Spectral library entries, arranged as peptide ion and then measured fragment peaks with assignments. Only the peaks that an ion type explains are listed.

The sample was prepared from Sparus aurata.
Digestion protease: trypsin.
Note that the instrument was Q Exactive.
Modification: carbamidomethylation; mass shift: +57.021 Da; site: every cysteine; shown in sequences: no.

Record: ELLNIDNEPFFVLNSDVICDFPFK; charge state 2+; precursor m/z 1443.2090
BEGIN PEAKS
#1 200.139 (19) internal LN-CO
#2 217.134 (26) internal PF-CO
#3 228.134 (51) internal LN
#4 243.134 (36) b2
#5 245.129 (27) internal PF
#6 338.207 (13) b3-H2O
#7 341.218 (13) internal LLN
#8 343.161 (17) internal NID
#9 356.218 (19) b3
#10 359.118 (12) internal DNE
#11 391.234 (66) y3
#12 452.250 (22) b4-H2O
#13 470.261 (33) b4
#14 491.264 (19) internal PFFV
#15 538.299 (45) y4
#16 565.334 (25) b5-H2O
#17 583.344 (22) b5
#18 813.358 (51) y6
#19 923.447 (33) b8-H2O
#20 926.442 (32) y7
#21 941.459 (25) b8
#22 1025.508 (23) y8
#23 1140.538 (16) y9
#24 1227.568 (45) y10
#25 1341.616 (42) y11
#26 1454.693 (75) y12
#27 1553.776 (41) y13
#28 1700.840 (24) y14
#29 1944.959 (100) y16
#30 2303.061 (16) y19
END PEAKS
P(correct): 99%

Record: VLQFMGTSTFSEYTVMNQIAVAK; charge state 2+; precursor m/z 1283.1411
BEGIN PEAKS
#1 185.165 (30) a2
#2 213.160 (34) b2
#3 218.150 (41) y2
#4 242.150 (33) internal LQ
#5 248.139 (20) internal QF-CO
#6 276.134 (34) internal QF
#7 279.116 (20) internal FM
#8 317.218 (31) y3
#9 341.219 (100) b3
#10 388.255 (70) y4
#11 389.219 (20) internal LQF
#12 407.175 (13) internal QFM
#13 460.292 (16) a4
#14 488.287 (43) b4
#15 501.340 (29) y5
#16 619.329 (15) b5
#17 629.398 (15) y6
#18 743.440 (46) y7
#19 759.384 (12) b7-H2O
#20 777.397 (13) b7
#21 874.482 (79) y8
#22 973.551 (32) y9
#23 1074.598 (41) y10
#24 1237.663 (44) y11
#25 1366.708 (24) y12
#26 1453.736 (67) y13
#27 1600.807 (36) y14
#28 1701.857 (27) y15
#29 1788.884 (41) y16
#30 1889.947 (17) y17
#31 1946.957 (53) y18
#32 2077.996 (20) y19
END PEAKS
P(correct): 99%